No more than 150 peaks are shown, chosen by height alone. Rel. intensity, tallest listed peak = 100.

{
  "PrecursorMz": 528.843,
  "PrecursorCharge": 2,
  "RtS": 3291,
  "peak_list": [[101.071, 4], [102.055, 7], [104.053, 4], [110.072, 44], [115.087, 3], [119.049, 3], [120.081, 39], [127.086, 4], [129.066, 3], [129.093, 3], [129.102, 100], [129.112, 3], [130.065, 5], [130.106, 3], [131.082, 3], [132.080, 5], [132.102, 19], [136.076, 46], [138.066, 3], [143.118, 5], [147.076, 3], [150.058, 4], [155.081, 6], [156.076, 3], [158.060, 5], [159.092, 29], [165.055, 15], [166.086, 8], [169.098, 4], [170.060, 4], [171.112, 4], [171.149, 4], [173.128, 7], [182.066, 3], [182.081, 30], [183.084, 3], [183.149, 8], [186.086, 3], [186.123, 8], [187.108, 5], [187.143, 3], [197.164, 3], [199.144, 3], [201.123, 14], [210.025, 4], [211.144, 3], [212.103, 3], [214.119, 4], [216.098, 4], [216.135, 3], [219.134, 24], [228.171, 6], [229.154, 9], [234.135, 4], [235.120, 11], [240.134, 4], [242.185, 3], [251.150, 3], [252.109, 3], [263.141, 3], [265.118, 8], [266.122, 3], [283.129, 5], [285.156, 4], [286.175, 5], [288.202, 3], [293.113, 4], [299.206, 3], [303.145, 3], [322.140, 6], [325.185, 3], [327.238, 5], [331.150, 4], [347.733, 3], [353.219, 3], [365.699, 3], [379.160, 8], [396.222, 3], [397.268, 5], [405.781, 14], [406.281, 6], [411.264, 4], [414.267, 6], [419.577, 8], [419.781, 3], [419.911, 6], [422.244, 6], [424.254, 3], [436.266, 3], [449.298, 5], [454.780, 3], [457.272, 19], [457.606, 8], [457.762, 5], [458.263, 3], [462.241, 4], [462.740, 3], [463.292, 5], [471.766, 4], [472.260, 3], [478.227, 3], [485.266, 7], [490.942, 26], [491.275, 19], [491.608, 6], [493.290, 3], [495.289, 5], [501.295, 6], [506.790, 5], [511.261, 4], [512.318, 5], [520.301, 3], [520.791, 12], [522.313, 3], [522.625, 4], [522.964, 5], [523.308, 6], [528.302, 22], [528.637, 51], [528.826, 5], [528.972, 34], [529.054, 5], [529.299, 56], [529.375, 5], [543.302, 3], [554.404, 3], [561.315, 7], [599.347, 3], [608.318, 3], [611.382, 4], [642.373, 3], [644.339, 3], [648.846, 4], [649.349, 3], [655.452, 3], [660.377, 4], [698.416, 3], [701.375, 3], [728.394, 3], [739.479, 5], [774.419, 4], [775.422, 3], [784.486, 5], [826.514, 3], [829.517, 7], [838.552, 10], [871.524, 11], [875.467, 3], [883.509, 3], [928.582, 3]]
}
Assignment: KVVKVANVSL [0.90]
Molecular formula: C48H89N13O13
Calculated mass: 1055.6703 Da
Explained intensity: 10%
Source protein: Small ribosomal subunit protein uS12 (RPS23, P62266)
Position in protein: 121-130
Organism: Homo sapiens
Neutral mass: 1055.671 Da
Peaks accounted for:
m/z 132.102: y1
m/z 201.123: y2-H2O
m/z 211.144: b2-NH3
m/z 219.134: y2
m/z 228.171: b2
m/z 327.238: b3
m/z 411.264: b8-NH3(2+)
m/z 419.781: b8(2+)
m/z 454.780: b9-NH3(2+)
m/z 463.292: b9(2+)
m/z 485.266: y5-H2O
m/z 554.404: b5
m/z 739.479: b7
m/z 829.517: y8
m/z 838.552: b8
m/z 928.582: y9

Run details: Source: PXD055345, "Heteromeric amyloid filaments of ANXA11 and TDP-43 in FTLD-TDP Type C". The material is from Homo sapiens. Recorded for this sample: material: prefrontal cortex, sarkosyl-insoluble filament extract; clinical group: FTLD-TDP type C; extract: sarkosyl-insoluble, chymotrypsin digest; fraction: 4. Proteins were digested with chymotrypsin. Instrument and fragmentation method: Q Exactive Plus, HCD.